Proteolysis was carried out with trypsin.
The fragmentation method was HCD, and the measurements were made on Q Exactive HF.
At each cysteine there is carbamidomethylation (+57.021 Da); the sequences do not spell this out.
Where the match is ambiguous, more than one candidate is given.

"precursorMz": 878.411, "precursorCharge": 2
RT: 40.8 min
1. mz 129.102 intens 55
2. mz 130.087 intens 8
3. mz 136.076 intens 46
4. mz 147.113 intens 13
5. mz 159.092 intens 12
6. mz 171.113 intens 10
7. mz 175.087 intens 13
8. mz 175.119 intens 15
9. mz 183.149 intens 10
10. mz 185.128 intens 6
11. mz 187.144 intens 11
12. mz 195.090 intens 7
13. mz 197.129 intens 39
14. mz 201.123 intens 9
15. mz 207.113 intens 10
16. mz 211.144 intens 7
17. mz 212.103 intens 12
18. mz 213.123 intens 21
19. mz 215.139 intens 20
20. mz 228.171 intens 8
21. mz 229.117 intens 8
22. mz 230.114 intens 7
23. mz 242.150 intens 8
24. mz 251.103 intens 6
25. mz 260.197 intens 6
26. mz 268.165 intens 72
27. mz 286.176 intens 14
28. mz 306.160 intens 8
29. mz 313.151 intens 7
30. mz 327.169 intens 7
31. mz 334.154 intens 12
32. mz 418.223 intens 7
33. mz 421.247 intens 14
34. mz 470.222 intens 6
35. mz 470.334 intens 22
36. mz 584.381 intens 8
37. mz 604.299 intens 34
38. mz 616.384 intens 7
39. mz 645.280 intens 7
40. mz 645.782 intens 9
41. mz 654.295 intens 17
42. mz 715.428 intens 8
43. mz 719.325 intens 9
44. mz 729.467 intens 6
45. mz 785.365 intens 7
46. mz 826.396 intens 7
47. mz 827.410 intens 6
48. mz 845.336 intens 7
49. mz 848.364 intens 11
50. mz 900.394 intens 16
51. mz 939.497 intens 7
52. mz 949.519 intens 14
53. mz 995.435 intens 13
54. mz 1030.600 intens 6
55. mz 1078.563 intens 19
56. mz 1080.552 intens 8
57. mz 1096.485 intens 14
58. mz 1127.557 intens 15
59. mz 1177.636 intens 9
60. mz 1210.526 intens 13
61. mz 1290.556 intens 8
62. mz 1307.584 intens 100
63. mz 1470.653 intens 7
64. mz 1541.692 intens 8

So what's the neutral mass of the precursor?
Mass (neutral) 1754.807 Da, computed as (m/z − 1.00728) × 2.

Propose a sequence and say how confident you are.
ITAYPNTFEDWGWR [confident, 99%]

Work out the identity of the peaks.
y1 (175.12) | y3 (418.22) | y4 (604.30) | y5 (719.33) | y6 (848.36) | y7 (995.44) | y8 (1096.49) | y9 (1210.53) | y10 (1307.58) | y10 2+ (654.30) | y11 (1470.65) | y12 (1541.69) | b2 (215.14) | b3 (286.18) | y10-NH3 (1290.56) | y10-H2O 2+ (645.28) | y10-NH3 2+ (645.78) | b2-H2O (197.13) | b3-H2O (268.17) | a2 (187.14) | internal-PN (212.10) | internal-PNT (313.15) | imm. Y (136.08) | imm. W (159.09)